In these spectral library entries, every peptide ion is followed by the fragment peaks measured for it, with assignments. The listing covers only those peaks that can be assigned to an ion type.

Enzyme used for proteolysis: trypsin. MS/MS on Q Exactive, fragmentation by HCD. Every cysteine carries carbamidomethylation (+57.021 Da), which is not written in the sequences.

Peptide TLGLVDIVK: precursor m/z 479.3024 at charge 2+
129.103(28) "y1-H2O"
130.087(15) "y1-NH3"
147.113(19) "y1"
187.144(100) "a2"
197.128(7) "b2-H2O"
215.139(21) "b2"
246.181(6) "y2"
272.160(3) "b3"
328.186(2) "internal LVD"
359.267(3) "y3"
470.299(3) "parent-H2O++"
474.289(3) "y4"
573.363(5) "y5"
686.449(3) "y6"
743.468(55) "y7"
856.553(2) "y8"
Confidence: near certain, 99%

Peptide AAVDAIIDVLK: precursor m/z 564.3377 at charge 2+
115.087(39) "a2"
129.102(26) "y1-H2O"
130.087(8) "y1-NH3"
143.082(65) "b2"
143.118(24) "internal AV-CO"
147.113(28) "y1"
157.134(18) "internal AI-CO"
171.113(13) "internal AV"
185.128(14) "internal AI"
187.108(21) "internal VD-CO"
201.124(6) "internal ID-CO"
215.103(25) "internal VD"
229.118(5) "internal ID"
242.150(12) "b3"
260.198(18) "y2"
286.142(16) "internal AVD"
300.156(19) "internal DAI"
328.188(7) "internal IDV"
342.203(5) "internal IID"
357.176(8) "b4"
359.266(18) "y3"
399.227(5) "internal VDAI"
413.238(6) "internal DAII"
474.292(18) "y4"
587.375(38) "y5"
700.464(31) "y6"
771.497(53) "y7"
886.526(100) "y8"
985.598(28) "y9"
Confidence: near certain, 99%

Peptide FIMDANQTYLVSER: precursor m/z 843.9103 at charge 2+
104.054(7) "imm(M)"
120.081(37) "imm(F)"
175.119(12) "y1"
185.165(1) "internal LV-CO"
187.072(1) "internal DA"
213.160(1) "internal LV"
217.136(4) "internal IM-CO"
219.081(2) "internal MD-CO"
233.165(100) "a2"
243.110(2) "internal NQ"
245.132(1) "internal IM"
247.075(10) "internal MD"
261.161(52) "b2"
301.117(1) "internal DAN"
304.163(4) "y2"
318.112(9) "internal MDA"
360.160(3) "internal IMD"
391.194(43) "y3"
432.155(4) "internal MDAN"
490.263(22) "y4"
507.228(7) "b4"
550.271(3) "a5"
578.263(3) "b5"
603.347(20) "y5"
675.284(1) "b6-NH3"
705.328(3) "y12-NH3++"
766.412(26) "y6"
803.343(1) "b7-NH3"
820.376(1) "b7"
867.459(40) "y7"
977.505(1) "y8-H2O"
978.493(4) "y8-NH3"
995.518(22) "y8"
1092.535(5) "y9-NH3"
1109.560(35) "y9"
1163.577(4) "y10-NH3"
1180.599(29) "y10"
1277.606(2) "y11-H2O"
1295.625(43) "y11"
1408.654(2) "y12-H2O"
1409.642(7) "y12-NH3"
1426.665(50) "y12"
Confidence: near certain, 99%

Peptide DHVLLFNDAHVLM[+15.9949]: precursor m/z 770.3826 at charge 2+
110.072(32) "imm(H)"
120.081(13) "imm(F)"
166.054(8) "y1"
225.098(10) "a2"
253.094(100) "b2"
279.138(13) "y2"
334.151(8) "b3-H2O"
352.162(76) "b3"
465.247(34) "b4"
515.263(14) "y4"
578.334(14) "b5"
581.788(23) "b10++"
631.317(8) "b11++"
761.384(9) "parent-H2O++"
962.443(17) "y8"
1025.510(23) "b9"
1075.517(13) "y9"
1188.603(18) "y10"
1244.600(9) "b11-NH3"
1287.674(8) "y11"
Confidence: near certain, 99%